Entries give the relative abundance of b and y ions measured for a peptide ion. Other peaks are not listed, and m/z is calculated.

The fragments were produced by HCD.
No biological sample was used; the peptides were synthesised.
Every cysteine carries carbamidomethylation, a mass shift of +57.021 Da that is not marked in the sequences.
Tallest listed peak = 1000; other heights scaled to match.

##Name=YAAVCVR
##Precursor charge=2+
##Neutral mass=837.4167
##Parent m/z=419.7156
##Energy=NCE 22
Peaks
Masse 175.119, Int. 30 [y1]
Masse 235.108, Int. 470 [b2]
Masse 274.187, Int. 20 [y2]
Masse 302.665, Int. 40 [y5²⁺]
Masse 306.145, Int. 120 [b3]
Masse 338.184, Int. 20 [y6²⁺]
Masse 405.213, Int. 20 [b4]
Masse 434.218, Int. 200 [y3]
Masse 533.286, Int. 230 [y4]
Masse 604.324, Int. 1000 [y5]
Masse 675.361, Int. 350 [y6]

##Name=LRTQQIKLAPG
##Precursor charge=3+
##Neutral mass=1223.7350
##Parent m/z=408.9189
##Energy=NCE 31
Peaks
Masse 173.092, Int. 1000 [y2]
Masse 244.129, Int. 60 [y3]
Masse 250.153, Int. 80 [b4²⁺]
Masse 270.192, Int. 70 [b2]
Masse 314.182, Int. 80 [b5²⁺]
Masse 370.724, Int. 10 [b6²⁺]
Masse 371.240, Int. 50 [b3]
Masse 434.772, Int. 30 [b7²⁺]
Masse 485.308, Int. 110 [y5]
Masse 491.314, Int. 230 [b8²⁺]
Masse 499.299, Int. 180 [b4]
Masse 526.832, Int. 550 [b9²⁺]
Masse 556.333, Int. 30 [y10²⁺]
Masse 598.392, Int. 40 [y6]
Masse 627.357, Int. 270 [b5]
Masse 740.441, Int. 410 [b6]
Masse 868.536, Int. 90 [b7]

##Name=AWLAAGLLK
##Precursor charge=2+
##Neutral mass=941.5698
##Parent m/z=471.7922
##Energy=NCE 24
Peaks
Masse 147.113, Int. 10 [y1]
Masse 258.124, Int. 650 [b2]
Masse 260.197, Int. 30 [y2]
Masse 343.234, Int. 20 [y7²⁺]
Masse 371.208, Int. 80 [b3]
Masse 430.302, Int. 40 [y4]
Masse 436.274, Int. 50 [y8²⁺]
Masse 442.245, Int. 20 [b4]
Masse 501.340, Int. 100 [y5]
Masse 572.377, Int. 450 [y6]
Masse 685.461, Int. 1000 [y7]
Masse 871.540, Int. 20 [y8]

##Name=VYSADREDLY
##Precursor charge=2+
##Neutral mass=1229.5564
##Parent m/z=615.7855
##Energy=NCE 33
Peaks
Masse 182.081, Int. 290 [y1]
Masse 263.139, Int. 130 [b2]
Masse 295.165, Int. 30 [y2]
Masse 350.171, Int. 20 [b3]
Masse 695.336, Int. 70 [y5]
Masse 810.363, Int. 80 [y6]
Masse 881.400, Int. 190 [y7]
Masse 936.406, Int. 290 [b8]
Masse 968.432, Int. 1000 [y8]
Masse 1049.490, Int. 90 [b9]
Masse 1131.495, Int. 160 [y9]

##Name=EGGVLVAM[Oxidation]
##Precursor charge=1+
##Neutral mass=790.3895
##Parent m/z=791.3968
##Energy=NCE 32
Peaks
Masse 166.053, Int. 630 [y1]
Masse 237.090, Int. 1000 [y2]
Masse 244.093, Int. 220 [b3]
Masse 336.159, Int. 430 [y3]
Masse 343.161, Int. 900 [b4]
Masse 449.243, Int. 180 [y4]
Masse 456.245, Int. 890 [b5]
Masse 555.314, Int. 200 [b6]
Masse 626.351, Int. 90 [b7]